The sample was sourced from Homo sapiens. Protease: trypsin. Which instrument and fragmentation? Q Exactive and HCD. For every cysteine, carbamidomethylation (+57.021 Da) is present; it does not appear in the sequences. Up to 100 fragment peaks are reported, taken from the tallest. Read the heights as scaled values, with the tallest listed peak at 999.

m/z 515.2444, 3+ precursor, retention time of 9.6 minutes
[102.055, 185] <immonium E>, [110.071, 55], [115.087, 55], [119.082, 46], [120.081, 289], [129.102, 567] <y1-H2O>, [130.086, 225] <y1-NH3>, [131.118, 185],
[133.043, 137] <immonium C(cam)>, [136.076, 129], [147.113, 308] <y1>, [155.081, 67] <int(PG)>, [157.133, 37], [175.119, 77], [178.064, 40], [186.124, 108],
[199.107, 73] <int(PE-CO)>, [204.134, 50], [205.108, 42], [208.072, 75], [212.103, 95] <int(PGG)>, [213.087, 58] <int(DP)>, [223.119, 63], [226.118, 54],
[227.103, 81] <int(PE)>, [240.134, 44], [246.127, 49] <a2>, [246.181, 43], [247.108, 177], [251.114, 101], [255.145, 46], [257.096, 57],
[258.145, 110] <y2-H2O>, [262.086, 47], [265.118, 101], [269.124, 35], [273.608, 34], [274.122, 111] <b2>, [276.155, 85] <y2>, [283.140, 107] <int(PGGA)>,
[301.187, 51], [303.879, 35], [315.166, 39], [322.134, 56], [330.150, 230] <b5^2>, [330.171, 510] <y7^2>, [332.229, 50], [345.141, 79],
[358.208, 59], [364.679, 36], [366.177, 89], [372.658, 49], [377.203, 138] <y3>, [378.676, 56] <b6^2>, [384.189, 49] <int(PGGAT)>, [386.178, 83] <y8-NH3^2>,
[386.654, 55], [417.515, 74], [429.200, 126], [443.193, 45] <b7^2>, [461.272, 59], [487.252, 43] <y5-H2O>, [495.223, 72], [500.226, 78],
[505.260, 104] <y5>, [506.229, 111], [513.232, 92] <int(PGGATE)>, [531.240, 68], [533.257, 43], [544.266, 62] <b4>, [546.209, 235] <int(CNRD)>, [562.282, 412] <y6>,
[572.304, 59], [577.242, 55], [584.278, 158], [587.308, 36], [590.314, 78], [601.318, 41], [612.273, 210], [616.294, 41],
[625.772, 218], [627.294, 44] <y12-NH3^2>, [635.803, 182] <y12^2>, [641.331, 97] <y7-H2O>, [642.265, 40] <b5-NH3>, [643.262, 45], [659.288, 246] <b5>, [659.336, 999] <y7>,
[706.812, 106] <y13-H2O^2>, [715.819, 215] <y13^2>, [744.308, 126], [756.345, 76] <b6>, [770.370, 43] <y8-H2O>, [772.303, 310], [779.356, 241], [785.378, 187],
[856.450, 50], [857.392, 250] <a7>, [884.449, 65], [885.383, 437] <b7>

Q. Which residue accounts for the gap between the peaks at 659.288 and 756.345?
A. The peaks are 97.057 apart, matching proline (P) with residue mass 97.053.

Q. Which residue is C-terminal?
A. Lysine (K)

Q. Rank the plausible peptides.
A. LCNRDPEPGGATEK (99%)

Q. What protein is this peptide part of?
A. Cardiac-enriched FHL2-interacting protein (CEFIP, Q711Q0), residues 649 to 662.

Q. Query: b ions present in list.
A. b2, b4, b5, b6 and b7.

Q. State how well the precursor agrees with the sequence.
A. Computed m/z 515.2438, giving +1.1 ppm error.

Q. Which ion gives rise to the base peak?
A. That peak, m/z 659.336, is y7: the last 7 residues (PGGATEK), charge 1+.